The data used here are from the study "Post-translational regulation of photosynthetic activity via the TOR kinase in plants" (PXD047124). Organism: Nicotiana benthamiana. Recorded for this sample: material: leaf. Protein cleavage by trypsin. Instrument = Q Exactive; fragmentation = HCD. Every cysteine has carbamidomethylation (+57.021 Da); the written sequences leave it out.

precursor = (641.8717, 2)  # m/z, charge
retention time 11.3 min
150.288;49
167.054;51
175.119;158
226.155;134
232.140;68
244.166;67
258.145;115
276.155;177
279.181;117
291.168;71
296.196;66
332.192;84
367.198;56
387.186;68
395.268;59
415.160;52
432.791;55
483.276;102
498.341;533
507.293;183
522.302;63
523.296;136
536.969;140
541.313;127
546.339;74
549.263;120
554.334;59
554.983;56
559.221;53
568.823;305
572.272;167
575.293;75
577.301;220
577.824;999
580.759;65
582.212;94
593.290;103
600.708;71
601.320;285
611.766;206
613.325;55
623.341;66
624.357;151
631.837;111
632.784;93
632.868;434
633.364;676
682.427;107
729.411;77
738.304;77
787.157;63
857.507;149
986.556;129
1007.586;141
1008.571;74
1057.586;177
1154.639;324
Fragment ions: 226.155 b2, 258.145 y2-H2O, 276.155 y2, 279.181 b3-H2O, 387.186 y3-H2O, 554.334 b5, 568.823 b10++, 577.824 y10++, 601.320 y5, 632.868 precursor-H2O++, 633.364 precursor-NH3++, 682.427 b6, 729.411 y6, 857.507 y7, 986.556 y8, 1007.586 b9, 1057.586 y9, 1154.639 y10
Possible sequences: {"KPAEKKPVEEK": "very strong, 99%"}
Modified residues: none | Formula: C57H99N15O18 | Calculated mass: 1281.7293 Da | Precursor mass error: -0.3 ppm | Bonds covered: 8 of 10 | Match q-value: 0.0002 | Neutral mass: 1281.729 Da | Residues the ladder does not order: P7-E9